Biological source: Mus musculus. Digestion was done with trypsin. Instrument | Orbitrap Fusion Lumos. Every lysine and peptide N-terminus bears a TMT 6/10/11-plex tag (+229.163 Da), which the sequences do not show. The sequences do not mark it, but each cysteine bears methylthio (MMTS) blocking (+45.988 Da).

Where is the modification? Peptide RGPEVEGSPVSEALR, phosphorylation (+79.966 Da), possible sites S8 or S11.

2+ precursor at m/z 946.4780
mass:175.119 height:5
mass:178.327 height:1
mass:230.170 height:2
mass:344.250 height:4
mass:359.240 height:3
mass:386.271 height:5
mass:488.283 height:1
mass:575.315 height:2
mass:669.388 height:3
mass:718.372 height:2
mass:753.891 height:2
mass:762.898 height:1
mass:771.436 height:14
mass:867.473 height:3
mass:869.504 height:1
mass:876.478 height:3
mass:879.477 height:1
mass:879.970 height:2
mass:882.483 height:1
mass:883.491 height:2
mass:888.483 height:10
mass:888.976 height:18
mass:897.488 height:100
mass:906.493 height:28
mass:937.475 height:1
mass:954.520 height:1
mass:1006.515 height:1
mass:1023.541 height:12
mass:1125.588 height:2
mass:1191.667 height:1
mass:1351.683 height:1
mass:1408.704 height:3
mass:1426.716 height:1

Judged by y5 at 575.315 and y7 at 771.436, the fit is to S8 and not to S11. The peptide is RGPEVEGS(ph)PVSEALR, with the modification on S8.

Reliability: almost certain, 99%
Peaks accounted for:
m/z 771.436: y7
m/z 1023.541: b8-H3PO4
m/z 386.271: b1
m/z 175.119: y1
m/z 359.240: y3
m/z 669.388: b4
m/z 1408.704: y14-H3PO4
m/z 753.891: b13-H3PO4 2+
m/z 230.170: tag ion
m/z 575.315: y5
m/z 718.372: b12-H3PO4 2+
m/z 1125.588: y11-H3PO4
m/z 937.475: p-H2O 2+
m/z 488.283: y4
m/z 954.520: b7
m/z 1351.683: y13-H3PO4